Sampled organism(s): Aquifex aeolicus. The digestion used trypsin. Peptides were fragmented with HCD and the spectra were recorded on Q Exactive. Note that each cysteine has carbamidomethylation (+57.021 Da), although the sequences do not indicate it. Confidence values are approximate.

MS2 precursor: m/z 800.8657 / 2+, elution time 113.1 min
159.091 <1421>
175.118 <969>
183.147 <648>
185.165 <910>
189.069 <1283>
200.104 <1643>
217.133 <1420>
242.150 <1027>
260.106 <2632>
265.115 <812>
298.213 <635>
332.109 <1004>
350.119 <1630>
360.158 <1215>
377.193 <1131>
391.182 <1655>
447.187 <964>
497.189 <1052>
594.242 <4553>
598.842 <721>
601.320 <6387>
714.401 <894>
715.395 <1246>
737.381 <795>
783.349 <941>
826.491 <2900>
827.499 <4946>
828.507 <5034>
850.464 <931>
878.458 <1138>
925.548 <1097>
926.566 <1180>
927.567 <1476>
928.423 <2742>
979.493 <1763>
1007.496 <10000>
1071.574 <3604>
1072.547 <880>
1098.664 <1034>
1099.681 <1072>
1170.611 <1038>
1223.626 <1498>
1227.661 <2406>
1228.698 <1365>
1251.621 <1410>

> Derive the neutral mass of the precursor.
The value is 1599.717 Da, the product of (m/z − 1.00728) and 2.

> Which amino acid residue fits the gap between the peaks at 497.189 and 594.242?
The residue matching the gap of 97.053 is proline (P), residue mass 97.053.

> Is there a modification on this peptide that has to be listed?
Yes - deamidation on N11.

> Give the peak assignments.
350.119 y3 +N(deam)SE, 497.189 y4 +F, 594.242 y5 +P, 377.193 b3 +GYR, 715.395 b6 +PQL, 878.458 b7 +Y, 1007.496 b8 +E, 1251.621 b10 +PF, 332.109 y3-H2O, 850.464 a7, 1223.626 a10, 360.158 int(PFN(deam)), 447.187 int(PFN(deam)S)

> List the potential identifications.
GYRPQLYEPFN(deam)SE
Confidence: 90%
Alternative assignments: nothing close

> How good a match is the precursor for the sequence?
Error in ppm: -2.3 (calculated m/z 800.8675).

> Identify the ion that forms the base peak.
The ion observed at m/z 1007.496 is b8. It represents the first 8 residues (GYRPQLYE), charge 1+.